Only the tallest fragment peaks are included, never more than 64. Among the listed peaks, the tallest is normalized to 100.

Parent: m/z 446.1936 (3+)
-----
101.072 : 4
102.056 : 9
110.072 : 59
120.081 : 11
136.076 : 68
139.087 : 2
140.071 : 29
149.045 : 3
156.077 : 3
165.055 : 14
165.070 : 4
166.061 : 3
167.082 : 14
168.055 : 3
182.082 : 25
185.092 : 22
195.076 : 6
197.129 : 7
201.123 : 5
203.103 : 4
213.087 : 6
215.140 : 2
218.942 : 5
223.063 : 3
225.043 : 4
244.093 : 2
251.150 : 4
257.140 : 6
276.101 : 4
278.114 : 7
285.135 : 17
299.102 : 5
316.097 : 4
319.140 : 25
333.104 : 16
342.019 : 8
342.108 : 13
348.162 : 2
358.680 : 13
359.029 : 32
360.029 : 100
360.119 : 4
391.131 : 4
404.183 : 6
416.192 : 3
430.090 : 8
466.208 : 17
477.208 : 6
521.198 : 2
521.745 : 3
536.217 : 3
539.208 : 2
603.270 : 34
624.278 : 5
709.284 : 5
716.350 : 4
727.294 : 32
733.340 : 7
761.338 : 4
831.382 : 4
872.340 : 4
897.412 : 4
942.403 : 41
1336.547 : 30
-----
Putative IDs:
  ETM(ox)QDIHFHY, high
Modifications: oxidation on M3
Theoretical neutral mass: 1335.5554 Da
Mass error: +2.7 ppm
Cleavages seen: 6 of 9
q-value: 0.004
From protein: Antiviral innate immune response effector IFIT1 (IFIT1, P09914)
Location: 375-384
Organism: Homo sapiens
Measured neutral mass: 1335.559 Da
Residues whose order the peaks leave open: E1-Q4
Ions assigned: Q immonium 101.072; a(1) 102.056; H immonium 110.072; F immonium 120.081; Y immonium 136.076; y(1) 182.082; a(2) 203.103; b(2)-H2O 213.087; internal QD 244.093; internal IH 251.150; internal HF-CO 257.140; internal M(ox)Q 276.101; internal HF 285.135; y(2) 319.140; y(5) 2+ 358.680; b(3)-H2O 360.119; internal M(ox)QD 391.131; y(6) 2+ 416.192; y(3) 466.208; y(4) 603.270; y(5) 716.350; y(6) 831.382; y(7)-NH3 942.403

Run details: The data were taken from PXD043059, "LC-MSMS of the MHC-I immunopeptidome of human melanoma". Species of origin: Homo sapiens. Conditions of this sample: extract: MHC class I immunoprecipitated peptides. The peptides went into the measurement without being digested by a protease. Acquisition instrument: orbitrap.